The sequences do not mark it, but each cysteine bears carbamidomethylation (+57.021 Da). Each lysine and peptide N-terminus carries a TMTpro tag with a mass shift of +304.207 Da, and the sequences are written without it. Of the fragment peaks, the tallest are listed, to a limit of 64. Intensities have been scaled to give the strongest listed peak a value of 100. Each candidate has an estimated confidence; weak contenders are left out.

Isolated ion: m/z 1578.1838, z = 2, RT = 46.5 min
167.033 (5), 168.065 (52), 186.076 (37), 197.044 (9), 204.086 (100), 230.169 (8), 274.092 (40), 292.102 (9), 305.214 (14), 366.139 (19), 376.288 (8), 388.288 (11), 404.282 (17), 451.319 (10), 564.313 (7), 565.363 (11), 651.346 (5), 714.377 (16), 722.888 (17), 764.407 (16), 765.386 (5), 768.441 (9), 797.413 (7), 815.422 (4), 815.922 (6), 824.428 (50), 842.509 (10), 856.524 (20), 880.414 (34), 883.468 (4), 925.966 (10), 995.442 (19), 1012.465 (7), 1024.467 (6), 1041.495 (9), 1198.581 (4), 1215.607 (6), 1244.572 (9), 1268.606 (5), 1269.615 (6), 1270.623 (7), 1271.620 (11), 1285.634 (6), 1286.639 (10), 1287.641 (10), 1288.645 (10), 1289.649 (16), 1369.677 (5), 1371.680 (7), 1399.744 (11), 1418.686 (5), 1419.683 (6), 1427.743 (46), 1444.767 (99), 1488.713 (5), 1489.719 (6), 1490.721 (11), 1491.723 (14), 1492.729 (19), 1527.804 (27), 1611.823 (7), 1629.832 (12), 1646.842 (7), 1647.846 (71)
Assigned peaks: 204.086 [HexNAc], 1444.767 [Y0], 1647.846 [Y1], 168.065 [HexNAc-2H2O], 824.428 [Y1 2+], 274.092 [NeuAc-H2O], 186.076 [HexNAc-H2O], 880.414 [b5], 366.139 [HexHexNAc], 722.888 [Y0 2+], 404.282 [b1], 305.214 [intact tag], 565.363 [y2], 451.319 [y1], 925.966 [Y2 2+], 1041.495 [y6], 292.102 [NeuAc], 376.288 [a1], 564.313 [b2], 1024.467 [y6-NH3], 765.386 [b4], 651.346 [b3]
Call: VCSNDN(HexNAc3Hex5NeuAc1)K
Confidence: 90%
Alternative assignments: none found
PTMs: an N-glycan of composition HexNAc3Hex5NeuAc1 on N6
Monoisotopic mass: 3154.3614 Da
Error: -2.6 ppm
Intensity explained: 59%
Cleavages seen: 6 of 6
Protein's organism: Homo sapiens
Residues the ladder does not order: none

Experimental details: The sample originates from Homo sapiens. The sample: strain: IMR-90; material: lung fibroblast culture supernatant (secretome); method: TMT multiplexed, Orbitrap Fusion Lumos; extract: tryptic peptides. The proteins were cleaved with trypsin.